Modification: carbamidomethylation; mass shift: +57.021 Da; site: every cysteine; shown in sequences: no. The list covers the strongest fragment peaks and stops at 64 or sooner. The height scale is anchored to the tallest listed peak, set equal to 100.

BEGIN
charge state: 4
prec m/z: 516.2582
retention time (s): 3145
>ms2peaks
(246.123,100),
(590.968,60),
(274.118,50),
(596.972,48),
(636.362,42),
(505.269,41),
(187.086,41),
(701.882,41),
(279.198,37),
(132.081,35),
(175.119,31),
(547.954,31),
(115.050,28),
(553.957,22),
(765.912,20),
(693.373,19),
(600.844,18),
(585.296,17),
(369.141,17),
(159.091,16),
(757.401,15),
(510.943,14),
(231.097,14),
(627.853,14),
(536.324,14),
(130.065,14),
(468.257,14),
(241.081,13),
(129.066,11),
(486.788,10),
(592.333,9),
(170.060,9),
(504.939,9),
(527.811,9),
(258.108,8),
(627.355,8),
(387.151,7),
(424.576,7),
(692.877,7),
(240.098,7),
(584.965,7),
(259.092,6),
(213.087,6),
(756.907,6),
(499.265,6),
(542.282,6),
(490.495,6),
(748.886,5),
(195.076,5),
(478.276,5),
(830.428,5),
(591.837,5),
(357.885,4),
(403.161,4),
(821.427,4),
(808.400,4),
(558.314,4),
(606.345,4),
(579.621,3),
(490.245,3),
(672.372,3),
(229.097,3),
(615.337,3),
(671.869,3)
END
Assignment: SWEEQMAEVGRSDLIRR - high
Modifications: none | Elemental formula: C86H140N28O29S | Monoisotopic mass: 2061.0062 Da | Precursor mass error: -1.2 ppm | Intensity explained: 65% | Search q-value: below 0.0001 | Protein: Transcription factor A, mitochondrial (Tfam, P40630) | Protein's organism: Mus musculus | Measured neutral mass: 2061.004 Da
Peaks accounted for: 175.119 [y1+]; 279.198 [y4++]; 486.788 [y8++]; 536.324 [y9++]; 357.885 [y9+++]; 600.844 [y10++]; 636.362 [y11++]; 424.576 [y11+++]; 701.882 [y12++]; 468.257 [y12+++]; 765.912 [y13++]; 510.943 [y13+++]; 830.428 [y14++]; 553.957 [y14+++]; 596.972 [y15+++]; 274.118 [b2+]; 403.161 [b3+]; 478.276 [y8-NH3++]; 527.811 [y9-NH3++]; 591.837 [y10-H2O++]; 592.333 [y10-NH3++]; 627.355 [y11-H2O++]; 627.853 [y11-NH3++]; 692.877 [y12-H2O++]; 693.373 [y12-NH3++]; 756.907 [y13-H2O++]; 757.401 [y13-NH3++]; 821.427 [y14-H2O++]; 246.123 [a2+]; 231.097 [internal EE-CO]; 240.098 [internal EQ-H2O]; 241.081 [internal EE-H2O]; 258.108 [internal EQ]; 259.092 [internal EE]; 369.141 [internal EEQ-H2O]; 387.151 [internal EEQ]; 159.091 [imm(W)]

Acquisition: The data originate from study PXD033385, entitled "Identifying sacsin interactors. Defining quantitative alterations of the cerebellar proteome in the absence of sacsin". Species listed for the study: Homo sapiens and Mus musculus. The study asks what sacsin, the protein lost in the neurodegenerative ataxia ARSACS, does in neurons. Endogenous sacsin was immunoprecipitated from SH-SY5Y cells differentiated into neurons, with SACS knockout cells as the negative control, to find its interactors. Label-free proteomics compared cerebella of 5-month-old Sacs knockout and wild-type mice (3 each, each injected twice). Recorded for this sample: strain: C57BL/6; material: cerebellum; genotype: Sacs knockout; extract: whole tissue lysate (8 M urea); method: Orbitrap Exploris 480. Proteins were cut into peptides with trypsin. The fragments were produced by HCD.